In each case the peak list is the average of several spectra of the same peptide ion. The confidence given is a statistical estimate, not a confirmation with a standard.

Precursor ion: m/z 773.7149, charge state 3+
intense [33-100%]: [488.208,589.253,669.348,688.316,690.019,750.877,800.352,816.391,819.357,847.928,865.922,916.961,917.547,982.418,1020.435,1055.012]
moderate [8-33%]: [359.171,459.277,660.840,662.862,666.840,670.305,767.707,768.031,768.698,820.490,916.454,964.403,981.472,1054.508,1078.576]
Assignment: PNFETVMYPYC(cam)PPHITKPK [secure, 99%]
Mods: carbamidomethylation on C11; Formula: C108H159N25O28S2; Calculated mass: 2318.1228 Da; Matched intensity: 77%; Bonds covered: 9 of 18
Assigned peaks:
359.171	b3
459.277	y8^2
488.208	b4
589.253	b5
660.840	y11-17^2
669.348	y11^2
670.305	b6-18
688.316	b6
750.877	y12^2
767.707	parent-18^3
768.031	parent-17^3
816.391	y13^2
819.357	b7
820.490	y7
865.922	y14^2
916.454	y15^2
916.961	y15^2 13C
917.547	y8
964.403	b8-18
982.418	b8
1054.508	y17^2
1055.012	y17^2 13C

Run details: Organism(s): Zea mays. Spectra were acquired by CID fragmentation.